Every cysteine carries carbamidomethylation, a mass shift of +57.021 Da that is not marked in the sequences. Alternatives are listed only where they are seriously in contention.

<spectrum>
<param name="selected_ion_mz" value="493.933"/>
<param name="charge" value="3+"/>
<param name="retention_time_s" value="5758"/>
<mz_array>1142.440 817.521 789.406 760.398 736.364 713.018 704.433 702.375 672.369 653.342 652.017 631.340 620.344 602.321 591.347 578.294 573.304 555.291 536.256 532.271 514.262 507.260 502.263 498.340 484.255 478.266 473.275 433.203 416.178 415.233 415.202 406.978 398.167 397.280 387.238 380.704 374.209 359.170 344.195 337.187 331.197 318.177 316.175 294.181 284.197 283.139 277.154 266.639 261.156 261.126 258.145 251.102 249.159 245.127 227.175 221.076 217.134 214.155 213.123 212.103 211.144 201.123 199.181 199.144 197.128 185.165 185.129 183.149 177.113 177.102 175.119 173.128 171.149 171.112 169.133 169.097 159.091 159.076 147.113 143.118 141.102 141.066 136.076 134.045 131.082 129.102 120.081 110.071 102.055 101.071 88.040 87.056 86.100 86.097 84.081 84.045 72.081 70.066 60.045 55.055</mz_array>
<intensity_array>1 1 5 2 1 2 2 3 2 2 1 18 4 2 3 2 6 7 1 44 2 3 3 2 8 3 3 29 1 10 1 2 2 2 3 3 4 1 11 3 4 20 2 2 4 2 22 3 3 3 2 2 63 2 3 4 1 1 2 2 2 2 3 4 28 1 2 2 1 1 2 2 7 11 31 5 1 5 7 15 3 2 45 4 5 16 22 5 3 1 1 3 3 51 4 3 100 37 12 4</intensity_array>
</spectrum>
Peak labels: y_1 = 147.113, y_2 = 261.156, y_2(2+) = 131.082, y_3 = 318.177, y_4 = 433.203, y_5 = 532.271, y_5(2+) = 266.639, y_6 = 631.340, y_6(2+) = 316.175, y_7 = 702.375, y_8 = 789.406, y_12(2+) = 602.321, b_2 = 277.154, b_3 = 374.209, b_4 = 473.275, b_5 = 620.344, y_1-18 = 129.102, y_4-17 = 416.178, y_5-18 = 514.262, b_7-18 = 760.398, a_2 = 249.159, int(AS-18) = 141.066, int(AV-28) = 143.118, int(AS) = 159.076, int(PV-28) = 169.133, int(AV) = 171.112, int(VV-28) = 171.149, int(LP-28) = 183.149, int(PV) = 197.128, int(VV) = 199.144, int(LP) = 211.144, int(SAV) = 258.145, int(PVF) = 344.195, int(PVFA) = 415.233, int(PVFAS) = 502.263, int(PVFASA) = 573.304, imm S = 60.045, imm P = 70.066, imm V = 72.081, imm K-17 = 84.081, imm L/I = 86.097, imm N = 87.056, imm D = 88.040, imm F = 120.081, imm Y = 136.076
Call: YLPVFASAVVDGNK
Assignment confidence: almost certain, 99%
Competing matches: none
Mods: none
Chemical formula: C69H106N16O20
Matched intensity: 83%
Backbone bonds with an ion: 12 of 13
Source protein: Carboxypeptidase (CNAG_01879, J9W1U6)
Protein positions: 235-248
Order not fixed by the main ion series: Y1-L2

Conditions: Species of origin: Cryptococcus neoformans VNI. The sample: strain: clinical isolate 2807 (VNI); material: cytoplasmic protein extract of yeast cells; medium: minimal medium. Protease for the digest: trypsin. MS used: Q Exactive HF.